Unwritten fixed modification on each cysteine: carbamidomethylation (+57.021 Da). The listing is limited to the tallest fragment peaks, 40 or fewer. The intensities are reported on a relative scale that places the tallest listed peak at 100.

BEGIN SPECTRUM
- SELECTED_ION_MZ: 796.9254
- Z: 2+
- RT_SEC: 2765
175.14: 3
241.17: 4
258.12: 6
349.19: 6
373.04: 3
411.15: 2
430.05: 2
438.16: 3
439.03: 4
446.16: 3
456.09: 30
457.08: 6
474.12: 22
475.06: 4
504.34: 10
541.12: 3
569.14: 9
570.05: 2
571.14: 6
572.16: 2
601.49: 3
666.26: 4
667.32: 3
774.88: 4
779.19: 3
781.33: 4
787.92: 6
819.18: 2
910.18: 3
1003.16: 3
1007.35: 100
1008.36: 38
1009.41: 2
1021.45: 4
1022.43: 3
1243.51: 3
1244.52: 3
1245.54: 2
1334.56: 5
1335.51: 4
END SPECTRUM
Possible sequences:
- TRPTDLVFVVDSSR selected as M+1 (confidence 0.75)
Observed mass: 1591.836 Da (M+1 peak)
Marked peaks: 175.14: y(1) | 349.19: y(3) | 1021.45: y(9) | 569.14: y(10)++ | 1334.56: y(12) | 258.12: b(2) | 456.09: b(4) | 571.14: b(5) | 1243.51: b(11) | 438.16: b(4)-H2O | 439.03: b(4)-NH3 | 666.26: b(6)-H2O | 457.08: b(4) M+1 | 572.16: b(5) M+1 | 1022.43: y(9) M+1 | 1244.52: b(11) M+1 | 1335.51: y(12) M+1

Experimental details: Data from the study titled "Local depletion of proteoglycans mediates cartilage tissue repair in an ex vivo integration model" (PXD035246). Organism: Sus scrofa domesticus. Recorded for this sample: material: articular cartilage explant; medium: SILAC DMEM with 10% dialyzed FBS, heavy arginine and lysine. Protease used: trypsin. The instrument in this experiment was Orbitrap Fusion Lumos; ions were fragmented by HCD. Low-resolution MS/MS; allow 0.5 m/z on fragment masses.